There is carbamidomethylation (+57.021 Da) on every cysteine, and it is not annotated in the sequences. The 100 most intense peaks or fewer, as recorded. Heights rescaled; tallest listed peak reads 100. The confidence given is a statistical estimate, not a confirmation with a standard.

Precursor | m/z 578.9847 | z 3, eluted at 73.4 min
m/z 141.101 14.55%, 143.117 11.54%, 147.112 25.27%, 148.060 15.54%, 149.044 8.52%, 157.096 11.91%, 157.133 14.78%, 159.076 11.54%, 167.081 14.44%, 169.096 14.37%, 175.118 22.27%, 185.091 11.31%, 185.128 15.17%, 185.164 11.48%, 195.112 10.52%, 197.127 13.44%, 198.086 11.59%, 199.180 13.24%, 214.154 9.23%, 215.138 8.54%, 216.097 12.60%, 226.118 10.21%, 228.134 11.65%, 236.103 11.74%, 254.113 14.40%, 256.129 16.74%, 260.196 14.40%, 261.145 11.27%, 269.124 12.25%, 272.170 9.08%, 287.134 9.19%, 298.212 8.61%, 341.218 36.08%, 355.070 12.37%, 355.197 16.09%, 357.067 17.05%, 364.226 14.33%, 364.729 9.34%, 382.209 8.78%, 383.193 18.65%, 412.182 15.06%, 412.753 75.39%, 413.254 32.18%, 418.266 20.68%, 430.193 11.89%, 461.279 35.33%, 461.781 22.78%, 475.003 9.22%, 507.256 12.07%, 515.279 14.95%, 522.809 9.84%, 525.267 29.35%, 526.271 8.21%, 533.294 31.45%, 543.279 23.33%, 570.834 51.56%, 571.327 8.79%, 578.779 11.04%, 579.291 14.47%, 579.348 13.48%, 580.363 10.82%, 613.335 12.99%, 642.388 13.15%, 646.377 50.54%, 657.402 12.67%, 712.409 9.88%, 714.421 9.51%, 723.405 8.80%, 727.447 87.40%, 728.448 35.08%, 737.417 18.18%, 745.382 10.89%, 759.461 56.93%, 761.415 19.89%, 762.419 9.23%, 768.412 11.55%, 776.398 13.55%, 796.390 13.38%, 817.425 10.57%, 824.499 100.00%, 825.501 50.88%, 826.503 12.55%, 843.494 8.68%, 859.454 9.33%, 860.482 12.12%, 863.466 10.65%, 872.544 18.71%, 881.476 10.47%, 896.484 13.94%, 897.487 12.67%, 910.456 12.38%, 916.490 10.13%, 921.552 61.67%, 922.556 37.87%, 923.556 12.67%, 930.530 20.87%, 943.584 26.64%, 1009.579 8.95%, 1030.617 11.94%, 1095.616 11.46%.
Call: PASSSLPSSPPPQLLTR - 0.99
Formula: C76H127N21O25; Theoretical neutral mass: 1733.9312 Da; Mass error: +0.6 ppm; Backbone bonds with an ion: 9 of 16; Order not shown by the fragments: P1-A2, P12-T16
Fragment annotation:
y1: 175.12
y6: 727.45
y6++: 364.23
y7: 824.50
y7++: 412.75
y8: 921.55
y8++: 461.28
y10: 1095.62
b2: 169.10
b3: 256.13
b5: 430.19
b6: 543.28
b5-H2O: 412.18
b6-H2O: 525.27
b9-H2O: 796.39
a2: 141.10
a3: 228.13
a6: 515.28
y6++ M+1: 364.73
y7++ M+1: 413.25
y8++ M+1: 461.78
b6-H2O M+1: 526.27
y6 M+1: 728.45
y7 M+1: 825.50
y7 M+2: 826.50
y8 M+1: 922.56
y8 M+2: 923.56

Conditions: In terms of species, the sample is from Homo sapiens. Conditions of this sample: strain: OSU-CLL; material: cells; treatment: alkyne-tagged analog 19; time: 2 h; extract: click-chemistry biotin azide streptavidin pull-down, tryptic digest. The proteins were cleaved with trypsin. Tandem mass spectra were obtained on Orbitrap Fusion Lumos by means of HCD fragmentation.